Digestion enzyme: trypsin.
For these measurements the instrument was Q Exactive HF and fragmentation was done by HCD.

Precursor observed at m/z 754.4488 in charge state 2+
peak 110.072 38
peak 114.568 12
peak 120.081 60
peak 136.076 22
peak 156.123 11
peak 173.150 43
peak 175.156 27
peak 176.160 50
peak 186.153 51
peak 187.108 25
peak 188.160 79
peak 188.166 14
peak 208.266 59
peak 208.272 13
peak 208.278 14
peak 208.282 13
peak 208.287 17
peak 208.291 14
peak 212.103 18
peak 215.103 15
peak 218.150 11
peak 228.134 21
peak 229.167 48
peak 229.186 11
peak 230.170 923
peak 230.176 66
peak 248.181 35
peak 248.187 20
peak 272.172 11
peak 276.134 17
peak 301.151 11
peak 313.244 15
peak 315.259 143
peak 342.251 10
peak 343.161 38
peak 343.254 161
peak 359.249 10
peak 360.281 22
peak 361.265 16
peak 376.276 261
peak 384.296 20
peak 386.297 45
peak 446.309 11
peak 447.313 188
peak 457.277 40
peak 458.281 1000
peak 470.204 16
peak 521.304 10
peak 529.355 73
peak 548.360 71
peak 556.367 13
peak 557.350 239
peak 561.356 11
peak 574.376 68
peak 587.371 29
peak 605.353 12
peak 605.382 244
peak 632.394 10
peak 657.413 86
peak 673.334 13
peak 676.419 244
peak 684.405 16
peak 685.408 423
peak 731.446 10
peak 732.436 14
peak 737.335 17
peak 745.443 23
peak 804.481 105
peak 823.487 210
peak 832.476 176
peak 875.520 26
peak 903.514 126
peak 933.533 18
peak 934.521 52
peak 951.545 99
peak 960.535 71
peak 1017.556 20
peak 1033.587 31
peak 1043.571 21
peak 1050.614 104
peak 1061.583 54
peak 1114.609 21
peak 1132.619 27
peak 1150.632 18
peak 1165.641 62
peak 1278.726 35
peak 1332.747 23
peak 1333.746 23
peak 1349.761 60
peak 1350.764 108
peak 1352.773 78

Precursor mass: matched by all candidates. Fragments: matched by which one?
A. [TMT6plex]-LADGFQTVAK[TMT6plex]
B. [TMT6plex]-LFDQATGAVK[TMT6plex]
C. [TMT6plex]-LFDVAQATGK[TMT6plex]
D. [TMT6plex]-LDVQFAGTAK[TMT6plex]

Option D, [TMT6plex]-LDVQFAGTAK[TMT6plex].

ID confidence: 99%
Fragment matches:
376.28	y1
447.31	y2
548.36	y3
605.38	y4
676.42	y5
823.49	y6
951.55	y7
1050.61	y8
1165.64	y9
343.25	b1
458.28	b2
557.35	b3
685.41	b4
832.48	b5
903.51	b6
960.54	b7
1061.58	b8
1132.62	b9
359.25	y1-NH3
587.37	y4-H2O
933.53	y7-H2O
934.52	y7-NH3
1033.59	y8-NH3
1043.57	b8-H2O
1114.61	b9-H2O
315.26	a1
529.36	a3
657.41	a4
804.48	a5
875.52	a6
745.44	precursor-H2O^2
187.11	int DV-CO
215.10	int DV
228.13	int VQ
276.13	int QF
301.15	int AGTA
343.16	int DVQ
120.08	immonium F
230.17	whole tag